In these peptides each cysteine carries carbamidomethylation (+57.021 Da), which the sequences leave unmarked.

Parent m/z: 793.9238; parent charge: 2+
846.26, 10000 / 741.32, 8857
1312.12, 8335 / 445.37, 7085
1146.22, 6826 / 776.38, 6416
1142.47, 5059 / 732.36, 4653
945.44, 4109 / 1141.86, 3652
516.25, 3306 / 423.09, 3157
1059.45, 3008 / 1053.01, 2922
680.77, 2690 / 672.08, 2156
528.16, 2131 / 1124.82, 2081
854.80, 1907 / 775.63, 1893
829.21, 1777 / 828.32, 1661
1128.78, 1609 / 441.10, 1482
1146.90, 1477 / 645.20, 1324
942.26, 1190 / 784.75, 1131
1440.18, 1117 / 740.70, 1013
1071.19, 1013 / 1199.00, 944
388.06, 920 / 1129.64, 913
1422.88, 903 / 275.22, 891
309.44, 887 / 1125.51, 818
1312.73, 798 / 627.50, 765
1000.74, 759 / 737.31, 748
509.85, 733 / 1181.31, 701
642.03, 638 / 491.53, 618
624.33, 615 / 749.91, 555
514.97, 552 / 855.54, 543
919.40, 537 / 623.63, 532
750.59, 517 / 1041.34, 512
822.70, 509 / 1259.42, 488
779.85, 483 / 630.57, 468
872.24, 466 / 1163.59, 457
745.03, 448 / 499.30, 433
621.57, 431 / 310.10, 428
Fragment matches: 275.22 is y2 +QK, 388.06 is y3 +L, 445.37 is y4 +G, 516.25 is y5 +A, 645.20 is y6 +E, 732.36 is y7 +S, 846.26 is y8 +N, 945.44 is y9 +V, 1059.45 is y10 +N, 1146.22 is y11 +S, 1259.42 is y12 +L, 630.57 is y12²⁺, 680.77 is y13²⁺ +T, 737.31 is y14²⁺ +I, 441.10 is b4, 528.16 is b5 +S, 741.32 is b7 +NV, 855.54 is b8 +N, 942.26 is b9 +S, 1142.47 is b11 +EA, 1312.73 is b13 +GL, 499.30 is y5-NH3, 828.32 is y8-H2O, 829.21 is y8-NH3, 1041.34 is y10-H2O, 310.10 is b3-H2O, 423.09 is b4-H2O, 624.33 is b6-H2O, 1125.51 is b11-NH3, 1181.31 is b12-H2O, 784.75 is prec-H2O²⁺
Peptide: (ac)-AITLSNVNSEAGLQK
Confidence in the match: 99%
Alternatives: none
Mods: acetylation on the N-terminus
Elemental formula: C67H115N19O25
Calculated mass: 1585.8312 Da
Mass error: +1.2 ppm
Matched intensity: 62%
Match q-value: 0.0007
Neutral mass: 1585.833 Da
Order not shown by the fragments: Q14-K15

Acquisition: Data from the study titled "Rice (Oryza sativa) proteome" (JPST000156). The sample comes from Oryza sativa. The sample: material: undifferentiated cultured cells; extract: tryptic digest; fraction: SCX flow-through. Enzymatic digestion was performed using trypsin. Acquisition: CID on LTQ Orbitrap. Expect fragment mass errors of up to 0.5 m/z.